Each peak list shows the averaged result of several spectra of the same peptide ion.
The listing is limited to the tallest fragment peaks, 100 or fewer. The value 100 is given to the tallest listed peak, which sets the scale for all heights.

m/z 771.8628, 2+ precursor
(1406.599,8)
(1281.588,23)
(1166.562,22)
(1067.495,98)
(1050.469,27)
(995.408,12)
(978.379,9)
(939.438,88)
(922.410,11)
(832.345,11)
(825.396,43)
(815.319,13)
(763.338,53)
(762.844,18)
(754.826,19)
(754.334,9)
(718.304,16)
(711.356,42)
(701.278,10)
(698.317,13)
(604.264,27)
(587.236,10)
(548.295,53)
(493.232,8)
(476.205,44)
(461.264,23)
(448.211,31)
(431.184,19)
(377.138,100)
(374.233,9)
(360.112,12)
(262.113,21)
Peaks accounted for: 374.23 [y3], 461.26 [y4], 548.30 [y5], 711.36 [y6], 825.40 [y7], 939.44 [y8], 1067.50 [y9], 1166.56 [y10], 1281.59 [y11], 698.32 [y12++], 262.11 [b2], 377.14 [b3], 476.21 [b4], 604.26 [b5], 718.30 [b6], 832.35 [b7], 995.41 [b8], 922.41 [y8-NH3], 1050.47 [y9-NH3], 360.11 [b3-NH3], 587.24 [b5-NH3], 701.28 [b6-NH3], 815.32 [b7-NH3], 978.38 [b8-NH3], 448.21 [a4], 762.84 [parent-H2O++], 763.34 [parent-NH3++]
Best hit: FNDVQNNYSSQVK - 99%
Formula: C66H99N19O24

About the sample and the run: Source organism: Zea mays. These are CID spectra.